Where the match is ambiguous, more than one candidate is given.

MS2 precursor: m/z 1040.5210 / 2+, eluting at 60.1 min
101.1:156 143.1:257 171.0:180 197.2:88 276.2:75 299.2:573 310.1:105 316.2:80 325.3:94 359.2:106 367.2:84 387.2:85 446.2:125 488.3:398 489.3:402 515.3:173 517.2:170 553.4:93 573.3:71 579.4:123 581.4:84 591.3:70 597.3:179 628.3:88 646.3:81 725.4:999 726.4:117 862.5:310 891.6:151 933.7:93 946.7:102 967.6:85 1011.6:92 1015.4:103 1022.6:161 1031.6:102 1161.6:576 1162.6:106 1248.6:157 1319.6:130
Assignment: GLQFAEDASPMAHPIRPDK (0.99)
Elemental formula: C91H142N26O28S
Cleavages seen: 14 of 18
Observed mass: 2079.027 Da
Fragment ions: 143.1 a(2); 171.0 b(2); 299.2 b(3); 359.2 y(3); 446.2 b(4); 489.3 a(5); 515.3 y(4); 517.2 b(5); 573.3 y(10)-17^2; 581.4 y(10)^2; 628.3 b(6)-18 or y(5); 646.3 b(6); 725.4 y(6); 726.4 y(6) isotope; 862.5 y(7); 891.6 y(16)^2; 933.7 y(8); 967.6 b(18)^2; 1031.6 p-18^2; 1161.6 y(10); 1162.6 y(10) isotope; 1248.6 y(11); 1319.6 y(12)

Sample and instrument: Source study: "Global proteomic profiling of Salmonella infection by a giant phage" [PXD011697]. The sample material stems from Salmonella phage SPN3US. Sample details: material: cells; medium: M9CA medium with glucose. Proteolysis was carried out with trypsin. These spectra were measured on Orbitrap Fusion Lumos. The fragment scans are low resolution (about ±0.5 m/z).